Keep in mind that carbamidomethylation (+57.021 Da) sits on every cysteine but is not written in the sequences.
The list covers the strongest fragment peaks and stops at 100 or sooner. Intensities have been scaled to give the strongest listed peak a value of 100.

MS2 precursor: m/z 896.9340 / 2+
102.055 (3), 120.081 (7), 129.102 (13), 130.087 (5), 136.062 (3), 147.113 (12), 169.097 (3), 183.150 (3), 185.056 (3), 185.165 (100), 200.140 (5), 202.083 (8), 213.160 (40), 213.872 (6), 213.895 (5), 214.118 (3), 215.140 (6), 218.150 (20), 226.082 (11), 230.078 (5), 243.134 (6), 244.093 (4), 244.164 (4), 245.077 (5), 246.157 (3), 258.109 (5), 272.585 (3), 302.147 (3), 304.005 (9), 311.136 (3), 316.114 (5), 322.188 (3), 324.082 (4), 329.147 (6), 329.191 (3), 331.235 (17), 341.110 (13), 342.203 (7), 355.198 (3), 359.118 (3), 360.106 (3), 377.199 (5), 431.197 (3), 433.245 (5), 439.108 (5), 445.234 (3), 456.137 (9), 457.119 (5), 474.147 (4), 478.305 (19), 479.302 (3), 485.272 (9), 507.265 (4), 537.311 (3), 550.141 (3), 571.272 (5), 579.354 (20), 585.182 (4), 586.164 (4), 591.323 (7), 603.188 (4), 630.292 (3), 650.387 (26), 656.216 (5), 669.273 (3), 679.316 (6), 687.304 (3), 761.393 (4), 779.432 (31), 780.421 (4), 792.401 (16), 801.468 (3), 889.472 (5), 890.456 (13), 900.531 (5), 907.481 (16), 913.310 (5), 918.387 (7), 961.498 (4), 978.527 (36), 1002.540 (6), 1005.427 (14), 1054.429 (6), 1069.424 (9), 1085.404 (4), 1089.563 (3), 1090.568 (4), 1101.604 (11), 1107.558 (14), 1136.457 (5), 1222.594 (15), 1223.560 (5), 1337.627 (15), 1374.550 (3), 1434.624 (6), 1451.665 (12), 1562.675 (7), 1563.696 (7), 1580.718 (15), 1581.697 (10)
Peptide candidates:
- VIENDDEAQEATFLAK (almost certain, 99%)
Modified residues: none; Precursor error: +0.4 ppm; Share of listed intensity explained: 69%; Backbone bonds with an ion: 14 of 15; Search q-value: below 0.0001; Observed mass: 1791.853 Da
What each peak is:
147.113,y1
218.150,y2
331.235,y3
478.305,y4
579.354,y5
650.387,y6
779.432,y7
907.481,y8
978.527,y9
1107.558,y10
1222.594,y11
1337.627,y12
1451.665,y13
1580.718,y14
213.160,b2
342.203,b3
571.272,b5
129.102,y1-H2O
130.087,y1-NH3
200.140,y2-H2O
889.472,y8-H2O
890.456,y8-NH3
961.498,y9-NH3
1089.563,y10-H2O
1434.624,y13-NH3
1563.696,y14-NH3
669.273,b6-NH3
185.165,a2
202.083,internal-ND-CO
215.140,internal-IE-CO
226.082,internal-EN-H2O
230.078,internal-ND
243.134,internal-IE
244.093,internal-EN
245.077,internal-DE
258.109,internal-QE
311.136,internal-EAQ-H2O
316.114,internal-DEA
329.147,internal-EAQ
341.110,internal-END-H2O
359.118,internal-END
360.106,internal-DDE
433.245,internal-ATFL
474.147,internal-ENDD
102.055,imm(E)
120.081,imm(F)
1090.568,y10-H2O isotope

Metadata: Taxon: Helicobacter cinaedi CCUG 18818 = ATCC BAA-847. Sample details: strain: ATCC BAA-847. Digested with trypsin. Source instrument: Q Exactive HF.